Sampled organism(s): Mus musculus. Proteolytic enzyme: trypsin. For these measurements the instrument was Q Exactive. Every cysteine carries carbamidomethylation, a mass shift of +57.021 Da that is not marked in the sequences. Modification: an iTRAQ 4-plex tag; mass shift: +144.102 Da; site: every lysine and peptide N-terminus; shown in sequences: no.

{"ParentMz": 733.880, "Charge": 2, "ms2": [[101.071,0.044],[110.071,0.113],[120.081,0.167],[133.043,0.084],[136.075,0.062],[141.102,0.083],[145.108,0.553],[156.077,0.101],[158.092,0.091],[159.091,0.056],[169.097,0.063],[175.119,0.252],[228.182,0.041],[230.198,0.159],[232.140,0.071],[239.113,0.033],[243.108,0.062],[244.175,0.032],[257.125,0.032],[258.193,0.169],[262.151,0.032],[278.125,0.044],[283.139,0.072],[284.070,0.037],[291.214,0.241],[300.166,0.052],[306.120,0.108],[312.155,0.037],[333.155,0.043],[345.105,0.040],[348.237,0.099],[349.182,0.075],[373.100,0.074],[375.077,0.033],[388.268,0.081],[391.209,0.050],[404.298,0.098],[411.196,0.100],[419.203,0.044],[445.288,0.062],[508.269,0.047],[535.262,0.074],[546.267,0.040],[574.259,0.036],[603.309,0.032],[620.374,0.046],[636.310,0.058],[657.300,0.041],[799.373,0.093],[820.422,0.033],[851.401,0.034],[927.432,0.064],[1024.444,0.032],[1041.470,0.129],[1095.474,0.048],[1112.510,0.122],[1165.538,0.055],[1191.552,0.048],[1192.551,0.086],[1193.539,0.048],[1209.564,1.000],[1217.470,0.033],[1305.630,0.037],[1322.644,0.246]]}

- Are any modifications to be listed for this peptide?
  Modifications to report: none.

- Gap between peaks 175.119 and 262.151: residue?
  Gap of 87.032 observed, consistent with residue mass 87.032 for serine (S).

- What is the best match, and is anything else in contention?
  LPANQYTWSSR - 0.99

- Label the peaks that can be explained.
  imm. Q at 101.071, imm. Y at 136.075, int. PA-28 at 141.102, tag ion at 145.108, y1-17 at 158.092, imm. W at 159.091, int. PA at 169.097, y1 at 175.119, a1 at 230.198, int. NQ at 243.108, b1 at 258.193, y2 at 262.151, int. PAN at 283.139, y3 at 349.182, int. PANQ at 411.196, y4 at 535.262, int. PANQY at 574.259, y5 at 636.310, y6 at 799.373, y7 at 927.432, y8-17 at 1024.444, y8 at 1041.470, y9 at 1112.510, y10-18 at 1191.552, y10 at 1209.564

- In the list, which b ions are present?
  b1.

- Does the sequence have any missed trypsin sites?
  Missed sites: 0.

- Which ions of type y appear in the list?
  y1, y2, y3, y4, y5, y6, y7, y8, y9 and y10.

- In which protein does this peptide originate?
  Tripeptidyl-peptidase 2 (Tpp2, Q64514), residues 402 to 412.